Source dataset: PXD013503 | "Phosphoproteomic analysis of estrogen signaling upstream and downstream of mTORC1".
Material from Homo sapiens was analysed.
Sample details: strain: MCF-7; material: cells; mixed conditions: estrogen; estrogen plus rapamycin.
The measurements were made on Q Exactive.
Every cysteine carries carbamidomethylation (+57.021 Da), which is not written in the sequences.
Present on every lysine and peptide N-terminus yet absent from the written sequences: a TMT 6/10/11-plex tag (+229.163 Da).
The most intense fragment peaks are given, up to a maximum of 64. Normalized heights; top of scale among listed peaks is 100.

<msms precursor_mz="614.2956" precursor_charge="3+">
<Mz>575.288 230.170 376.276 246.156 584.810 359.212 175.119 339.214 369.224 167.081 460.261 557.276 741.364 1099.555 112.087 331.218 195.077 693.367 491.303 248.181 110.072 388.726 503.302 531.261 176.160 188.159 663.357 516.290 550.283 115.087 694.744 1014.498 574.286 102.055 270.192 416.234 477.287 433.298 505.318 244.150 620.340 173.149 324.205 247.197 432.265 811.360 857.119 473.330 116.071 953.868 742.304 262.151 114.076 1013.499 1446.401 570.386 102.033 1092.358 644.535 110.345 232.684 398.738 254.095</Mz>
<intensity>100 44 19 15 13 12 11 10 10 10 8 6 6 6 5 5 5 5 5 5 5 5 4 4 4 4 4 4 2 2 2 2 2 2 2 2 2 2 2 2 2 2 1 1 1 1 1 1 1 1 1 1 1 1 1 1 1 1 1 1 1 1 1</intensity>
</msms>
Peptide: no confident match